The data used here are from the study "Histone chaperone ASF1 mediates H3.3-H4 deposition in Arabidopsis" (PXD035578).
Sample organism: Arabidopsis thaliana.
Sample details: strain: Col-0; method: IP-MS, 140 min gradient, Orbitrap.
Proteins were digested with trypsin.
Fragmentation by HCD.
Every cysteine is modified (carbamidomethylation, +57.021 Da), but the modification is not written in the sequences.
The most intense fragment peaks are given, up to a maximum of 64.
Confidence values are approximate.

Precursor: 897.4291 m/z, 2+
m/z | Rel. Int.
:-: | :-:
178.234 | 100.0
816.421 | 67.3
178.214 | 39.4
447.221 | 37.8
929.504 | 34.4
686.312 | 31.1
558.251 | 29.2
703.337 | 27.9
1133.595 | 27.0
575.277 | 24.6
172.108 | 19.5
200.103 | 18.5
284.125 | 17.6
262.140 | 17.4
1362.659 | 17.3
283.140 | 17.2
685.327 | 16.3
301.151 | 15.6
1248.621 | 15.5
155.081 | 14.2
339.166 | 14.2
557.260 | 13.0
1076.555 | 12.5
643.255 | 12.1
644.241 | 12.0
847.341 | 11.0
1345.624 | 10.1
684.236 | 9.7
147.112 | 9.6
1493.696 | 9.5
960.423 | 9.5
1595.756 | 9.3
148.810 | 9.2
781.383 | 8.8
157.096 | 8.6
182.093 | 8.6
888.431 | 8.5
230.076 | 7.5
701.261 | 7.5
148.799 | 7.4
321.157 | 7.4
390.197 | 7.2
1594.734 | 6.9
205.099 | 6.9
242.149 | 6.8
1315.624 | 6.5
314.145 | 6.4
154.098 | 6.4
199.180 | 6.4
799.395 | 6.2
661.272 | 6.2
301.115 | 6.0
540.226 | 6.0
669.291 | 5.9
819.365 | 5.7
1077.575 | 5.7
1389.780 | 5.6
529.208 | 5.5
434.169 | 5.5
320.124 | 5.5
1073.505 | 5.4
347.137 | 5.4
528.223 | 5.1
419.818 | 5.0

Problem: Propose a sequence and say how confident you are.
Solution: QATMNDGFILQQGQDK
ID confidence: 0.99
Alternative assignments: nothing close

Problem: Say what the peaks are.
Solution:
y1: 147.112
a2: 172.108
b2-H2O: 182.093
b2: 200.103
int ND: 230.076
int LQ: 242.149
y2: 262.140
b3-H2O: 283.140
b3-NH3: 284.125
int GQD: 301.115
b3: 301.151
int QQG: 314.145
int DGF: 320.124
int TMN: 347.137
y3: 390.197
int NDGF: 434.169
y4: 447.221
b5-H2O: 528.223
b5-NH3: 529.208
y5-H2O: 557.260
y5-NH3: 558.251
y5: 575.277
b6-H2O: 643.255
b6-NH3: 644.241
y6-H2O: 685.327
y6-NH3: 686.312
b7-NH3: 701.261
y6: 703.337
y7-NH3: 799.395
y7: 816.421
b8-H2O: 847.341
parent-H2O++: 888.431
y8: 929.504
b9-H2O: 960.423
b10-H2O: 1073.505
y10: 1133.595
y11: 1248.621
y12-NH3: 1345.624
y12: 1362.659
y13: 1493.696
y14: 1594.734

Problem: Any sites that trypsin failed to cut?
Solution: None were missed.